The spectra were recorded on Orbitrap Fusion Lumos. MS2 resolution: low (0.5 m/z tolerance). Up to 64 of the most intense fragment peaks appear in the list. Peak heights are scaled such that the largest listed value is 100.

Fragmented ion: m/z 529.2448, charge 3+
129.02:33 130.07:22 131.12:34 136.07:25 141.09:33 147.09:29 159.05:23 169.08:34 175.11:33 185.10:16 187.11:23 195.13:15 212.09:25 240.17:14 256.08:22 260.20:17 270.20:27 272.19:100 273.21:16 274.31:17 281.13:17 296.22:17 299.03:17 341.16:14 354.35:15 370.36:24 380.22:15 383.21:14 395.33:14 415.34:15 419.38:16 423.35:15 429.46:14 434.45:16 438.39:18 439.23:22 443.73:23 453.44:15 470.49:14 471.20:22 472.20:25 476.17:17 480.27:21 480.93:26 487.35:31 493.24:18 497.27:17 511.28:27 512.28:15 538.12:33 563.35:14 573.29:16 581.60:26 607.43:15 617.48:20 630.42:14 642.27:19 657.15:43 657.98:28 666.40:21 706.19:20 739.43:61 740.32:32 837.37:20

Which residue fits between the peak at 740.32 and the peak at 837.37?
Peak-to-peak difference 97.05; matches proline (P), residue mass 97.05.

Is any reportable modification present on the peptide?
Yep: phosphorylation on S13.

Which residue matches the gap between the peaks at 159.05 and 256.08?
A gap of 97.03 fits proline (P), residue mass 97.05.

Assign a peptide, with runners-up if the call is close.
SAPASPTHPGLMS(+79.97)PR, 0.99

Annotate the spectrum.
a2	131.12
b2-18	141.09
b2	159.05
y1	175.11
b3	256.08
y2	272.19
y3-98	341.16
y7(2+)	419.38
y3	439.23
y4-98	472.20
b6-18	493.24
b6	511.28
y9(2+)	538.12
y11(2+)	630.42
y6-98	642.27
y7-98	739.43
y6	740.32
y7	837.37